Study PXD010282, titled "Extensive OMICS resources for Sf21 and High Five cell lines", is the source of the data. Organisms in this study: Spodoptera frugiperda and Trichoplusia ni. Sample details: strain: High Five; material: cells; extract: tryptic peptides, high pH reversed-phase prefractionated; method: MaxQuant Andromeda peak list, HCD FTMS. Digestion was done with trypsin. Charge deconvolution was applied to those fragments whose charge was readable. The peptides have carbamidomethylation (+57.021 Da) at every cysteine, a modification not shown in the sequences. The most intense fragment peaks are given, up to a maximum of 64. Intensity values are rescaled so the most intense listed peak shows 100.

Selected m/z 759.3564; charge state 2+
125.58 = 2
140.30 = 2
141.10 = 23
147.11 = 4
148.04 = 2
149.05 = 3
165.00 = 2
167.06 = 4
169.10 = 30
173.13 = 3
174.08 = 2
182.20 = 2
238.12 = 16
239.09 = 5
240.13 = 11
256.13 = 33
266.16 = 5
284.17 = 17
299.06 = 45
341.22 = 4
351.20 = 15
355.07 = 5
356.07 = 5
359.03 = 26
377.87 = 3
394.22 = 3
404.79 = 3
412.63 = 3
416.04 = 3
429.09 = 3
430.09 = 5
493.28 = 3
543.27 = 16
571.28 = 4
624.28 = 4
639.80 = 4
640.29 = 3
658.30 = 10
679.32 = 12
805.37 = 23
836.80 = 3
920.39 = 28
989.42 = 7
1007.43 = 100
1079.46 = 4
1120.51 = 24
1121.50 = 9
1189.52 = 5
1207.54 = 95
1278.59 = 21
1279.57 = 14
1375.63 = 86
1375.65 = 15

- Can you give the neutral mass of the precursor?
  1516.698 Da [(m/z − 1.00728) × 2].

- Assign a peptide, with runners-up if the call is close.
  1. AAPASLSDFDMQHK, confident

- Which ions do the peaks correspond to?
  - y1, 147.11
- y2, 284.17
- y4, 543.27
- y5, 658.30
- y6, 805.37
- y7, 920.39
- y8, 1007.43
- y9, 1120.51
- y10, 1207.54
- y11, 1278.59
- y11^2, 639.80
- y12, 1375.63
- b3, 240.13
- y2-H2O, 266.16
- y3-H2O, 394.22
- y5-H2O, 640.29
- y8-H2O, 989.42
- y10-H2O, 1189.52
- y12-H2O^2, 679.32
- b6-H2O, 493.28
- AP-CO internal, 141.10
- AP internal, 169.10
- PAS-H2O internal, 238.12
- PAS internal, 256.13

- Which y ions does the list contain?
  y1, y2, y4, y5, y6, y7, y8, y9, y10, y11 and y12.

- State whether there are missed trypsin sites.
  None.

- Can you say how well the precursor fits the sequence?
  The calculated m/z equals 759.3563; accordingly, the error equals +0.1 ppm.